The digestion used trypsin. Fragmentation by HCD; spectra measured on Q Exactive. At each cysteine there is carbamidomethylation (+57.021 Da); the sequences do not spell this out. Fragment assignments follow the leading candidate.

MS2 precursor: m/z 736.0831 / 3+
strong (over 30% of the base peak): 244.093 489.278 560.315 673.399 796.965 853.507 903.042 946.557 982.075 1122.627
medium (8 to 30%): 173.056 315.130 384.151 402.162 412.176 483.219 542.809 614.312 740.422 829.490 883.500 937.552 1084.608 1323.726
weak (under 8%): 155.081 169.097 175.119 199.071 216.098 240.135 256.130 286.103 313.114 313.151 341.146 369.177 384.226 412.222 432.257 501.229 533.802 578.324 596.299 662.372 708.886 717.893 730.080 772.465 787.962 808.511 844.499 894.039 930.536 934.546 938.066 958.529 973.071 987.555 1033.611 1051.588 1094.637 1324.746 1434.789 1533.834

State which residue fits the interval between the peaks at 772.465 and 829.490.
The residue mass of glycine (G) is 57.021, which matches the gap of 57.025.

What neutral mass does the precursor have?
Multiplying (m/z − 1.00728) by 3 gives a neutral mass of 2205.227 Da.

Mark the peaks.
175.119  y1
432.257  y4
489.278  y5
560.315  y6
673.399  y7
772.465  y8
829.490  y9
930.536  y10
987.555  y11
1084.608  y12
542.809  y12++
578.324  y13++
1323.726  y15
662.372  y15++
740.422  y16++
796.965  y17++
853.507  y18++
903.042  y19++
946.557  y20++
982.075  y21++
173.056  b2
244.093  b3
315.130  b4
402.162  b5
501.229  b6
614.312  b7
883.500  b9
1051.588  b11
1122.627  b12
717.893  b16++
1533.834  b17
533.802  y12-H2O++
787.962  y17-H2O++
844.499  y18-H2O++
894.039  y19-H2O++
937.552  y20-H2O++
973.071  y21-H2O++
384.151  b5-H2O
483.219  b6-H2O
596.299  b7-H2O
708.886  b16-H2O++
216.098  a3
1094.637  a12
730.080  parent-H2O+++
155.081  int. PG
169.097  int. PA
240.135  int. PAA
256.130  int. PGT
313.151  int. PGTG
412.222  int. PGTGV

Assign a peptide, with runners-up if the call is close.
DGAASVLIRPAAPGTGVIAGGSIR [99%]

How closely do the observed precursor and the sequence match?
Compared with the calculated m/z (736.0816), the error amounts to +2.0 ppm.

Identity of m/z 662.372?
At m/z 662.372: y15++, corresponding to the last 15 residues (PAAPGTGVIAGGSIR), charge 2+.

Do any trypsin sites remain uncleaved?
None were missed.

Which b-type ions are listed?
b2, b3, b4, b5, b6, b7, b9, b11, b12, b16 and b17.